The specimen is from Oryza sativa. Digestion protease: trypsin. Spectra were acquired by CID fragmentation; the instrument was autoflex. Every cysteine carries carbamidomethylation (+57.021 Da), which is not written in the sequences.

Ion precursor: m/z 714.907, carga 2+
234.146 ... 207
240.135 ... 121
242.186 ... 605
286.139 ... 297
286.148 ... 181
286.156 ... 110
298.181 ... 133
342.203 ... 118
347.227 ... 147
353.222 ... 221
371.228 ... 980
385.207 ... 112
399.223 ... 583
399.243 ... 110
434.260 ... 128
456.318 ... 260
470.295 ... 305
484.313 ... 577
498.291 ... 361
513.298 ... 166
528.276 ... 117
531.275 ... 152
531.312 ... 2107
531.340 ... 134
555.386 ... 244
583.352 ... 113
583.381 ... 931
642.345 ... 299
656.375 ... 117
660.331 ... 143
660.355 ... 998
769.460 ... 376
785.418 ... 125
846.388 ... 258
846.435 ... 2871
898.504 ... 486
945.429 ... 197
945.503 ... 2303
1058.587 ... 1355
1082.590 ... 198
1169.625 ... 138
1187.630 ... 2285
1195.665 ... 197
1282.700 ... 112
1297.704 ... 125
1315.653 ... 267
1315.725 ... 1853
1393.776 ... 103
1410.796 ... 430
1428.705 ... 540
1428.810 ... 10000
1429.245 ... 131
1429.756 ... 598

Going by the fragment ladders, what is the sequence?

Neutral precursor mass: 1427.799 Da, from m/z 714.907 at charge 2+.

Reading from the C-terminal end, the y series starts at water plus a proton (19.018):
y2 234.146: +215.128 = a gap, perhaps K + S
y3 347.227: +113.081 = L/I
y4 434.260: +87.033 = S
y5 531.312: +97.052 = P
y6 660.355: +129.043 = E
y7 846.435: +186.080 = W
y8 945.503: +99.068 = V
y9 1058.587: +113.084 = L/I
y10 1187.630: +129.043 = E
y11 1315.725: +128.095 = K
Step from the final y ion to the whole peptide (MH+): 113.08 = L/I

In the b series, reading runs from the N-terminus and begins at a proton (1.007):
b2 242.186: +241.179 = a gap, perhaps K + L/I
b3 371.228: +129.042 = E
b4 484.313: +113.085 = L/I
b5 583.381: +99.068 = V
b6 769.460: +186.079 = W
b7 898.504: +129.044 = E
b9 1082.590: +184.086 = a gap, perhaps P + S
b10 1195.665: +113.075 = L/I
b11 1282.700: +87.035 = S
What remains between the final b ion and the whole peptide (MH+, less water)? 128.10 = K

Match = IKEIVWEPSISK, mass (calc.) = 1427.802 Da. The ladders do not distinguish L from I.

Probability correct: 99%
Fragment matches:
234.146: y2+
347.227: y3+
434.260: y4+
531.312: y5+
660.355: y6+
846.435: y7+
945.503: y8+
1058.587: y9+
1187.630: y10+
1315.725: y11+
242.186: b2+
371.228: b3+
484.313: b4+
583.381: b5+
769.460: b6+
898.504: b7+
1082.590: b9+
1195.665: b10+
1282.700: b11+
513.298: y5-H2O+
642.345: y6-H2O+
1169.625: y10-H2O+
1297.704: y11-H2O+
353.222: b3-H2O+
456.318: a4+
555.386: a5+
1428.810: parent+
286.156: int(VW)
342.203: int(EIV)
385.207: int(PSIS)
470.295: int(KEIV)